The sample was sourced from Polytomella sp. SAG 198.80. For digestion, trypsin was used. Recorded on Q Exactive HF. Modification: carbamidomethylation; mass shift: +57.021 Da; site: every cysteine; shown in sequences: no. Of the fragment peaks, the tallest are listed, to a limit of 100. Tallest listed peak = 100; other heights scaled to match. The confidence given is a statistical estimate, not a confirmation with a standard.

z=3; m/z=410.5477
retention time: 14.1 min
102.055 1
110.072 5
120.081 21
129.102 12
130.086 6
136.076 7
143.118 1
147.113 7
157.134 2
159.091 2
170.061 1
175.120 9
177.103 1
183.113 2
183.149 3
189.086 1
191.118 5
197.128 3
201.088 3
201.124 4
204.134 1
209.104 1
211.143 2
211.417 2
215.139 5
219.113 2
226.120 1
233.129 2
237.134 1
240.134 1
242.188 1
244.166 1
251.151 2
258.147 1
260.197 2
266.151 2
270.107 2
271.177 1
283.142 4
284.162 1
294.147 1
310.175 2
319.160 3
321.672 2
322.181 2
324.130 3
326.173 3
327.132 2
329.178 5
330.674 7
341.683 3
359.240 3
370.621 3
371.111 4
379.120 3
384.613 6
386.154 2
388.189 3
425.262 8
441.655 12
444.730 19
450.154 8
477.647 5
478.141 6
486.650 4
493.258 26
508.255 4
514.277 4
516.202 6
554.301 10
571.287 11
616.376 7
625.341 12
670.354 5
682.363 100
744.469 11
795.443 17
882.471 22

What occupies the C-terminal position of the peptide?
R = arginine.

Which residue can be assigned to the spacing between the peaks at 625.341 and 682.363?
Gap: 57.022 | Match: glycine (G) | Residue mass: 57.021

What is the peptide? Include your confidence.
FAESIGAEHIR
Match probability: 99%
Close rivals: none close

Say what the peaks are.
ion	m/z
y6	682.363
y8	882.471
immonium F	120.081
y7	795.443
y5	625.341
y4	554.301
y1	175.120
y3	425.262
a2	191.118
immonium H	110.072
SI internal	201.124
y6^2+	341.683
AE internal	201.088
b2	219.113
HI internal	251.151
SI-H2O internal	183.113
immonium E	102.055
y2-NH3	271.177

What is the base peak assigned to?
It is y6 at m/z 682.363: the last 6 residues (GAEHIR), charge 1+.

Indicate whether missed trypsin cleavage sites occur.
The peptide contains none.

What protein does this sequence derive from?
Uncharacterized protein (PPAR00522_LOCUS6277, A0A7S0YD33, Polytomella parva), residues 151 to 161.